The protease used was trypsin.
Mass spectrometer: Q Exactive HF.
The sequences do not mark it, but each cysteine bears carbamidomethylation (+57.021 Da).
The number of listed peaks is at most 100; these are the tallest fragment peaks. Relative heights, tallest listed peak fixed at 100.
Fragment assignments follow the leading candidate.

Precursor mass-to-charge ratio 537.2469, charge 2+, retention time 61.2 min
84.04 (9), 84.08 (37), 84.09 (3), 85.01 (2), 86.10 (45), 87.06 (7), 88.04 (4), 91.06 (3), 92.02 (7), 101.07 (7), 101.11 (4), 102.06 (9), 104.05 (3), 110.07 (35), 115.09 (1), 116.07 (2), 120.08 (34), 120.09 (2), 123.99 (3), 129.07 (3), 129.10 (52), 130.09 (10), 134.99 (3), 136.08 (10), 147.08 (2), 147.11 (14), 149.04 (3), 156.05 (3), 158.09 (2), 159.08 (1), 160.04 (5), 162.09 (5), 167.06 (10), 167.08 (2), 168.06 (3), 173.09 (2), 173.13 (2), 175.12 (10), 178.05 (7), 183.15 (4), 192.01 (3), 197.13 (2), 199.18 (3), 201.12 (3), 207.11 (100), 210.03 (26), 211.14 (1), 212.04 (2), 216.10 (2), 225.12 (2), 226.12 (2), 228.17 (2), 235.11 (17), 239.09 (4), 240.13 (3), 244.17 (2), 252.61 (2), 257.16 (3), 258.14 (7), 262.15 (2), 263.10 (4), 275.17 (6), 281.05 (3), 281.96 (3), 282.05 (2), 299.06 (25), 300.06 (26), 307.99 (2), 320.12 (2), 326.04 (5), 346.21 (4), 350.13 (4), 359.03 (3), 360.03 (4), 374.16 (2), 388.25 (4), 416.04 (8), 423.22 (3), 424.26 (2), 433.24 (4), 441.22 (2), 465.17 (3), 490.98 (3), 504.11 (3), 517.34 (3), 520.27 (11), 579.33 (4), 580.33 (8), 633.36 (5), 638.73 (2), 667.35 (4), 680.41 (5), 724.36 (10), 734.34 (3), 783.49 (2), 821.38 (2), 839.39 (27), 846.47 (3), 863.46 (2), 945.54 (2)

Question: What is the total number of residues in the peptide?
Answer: Residues: 10.

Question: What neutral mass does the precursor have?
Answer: Neutral mass: 1072.479 Da; formula: (m/z − 1.00728) × 2.

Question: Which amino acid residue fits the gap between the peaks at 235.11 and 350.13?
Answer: They sit 115.02 apart, and that matches aspartate (D) (residue mass 115.03).

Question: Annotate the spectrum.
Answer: 147.11 y(1) +K; 275.17 y(2) +Q; 346.21 y(3) +A; 433.24 y(4) +S; 520.27 y(5) +S; 667.35 y(6) +F; 724.36 y(7) +G; 839.39 y(8) +D; 235.11 b(2) +SF; 350.13 b(3) +D; 129.10 y(1)-18; 130.09 y(1)-17; 257.16 y(2)-18; 258.14 y(2)-17; 821.38 y(8)-18; 207.11 a(2); 320.12 internal-FDG; 374.16 internal-SSAQ; 84.04 Imm-Q-17; 84.08 Imm-K-17; 88.04 Imm-D; 101.07 Imm-Q; 101.11 Imm-K; 120.08 Imm-F

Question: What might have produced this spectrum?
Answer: SFDGFSSAQK (confidence 99%)
Another precursor seems to contribute: KVVNPLFEK/2 at m/z 537.32, with 228.17 b(2); 423.22 y(3); 633.36 y(5); 846.47 y(7); 945.54 y(8)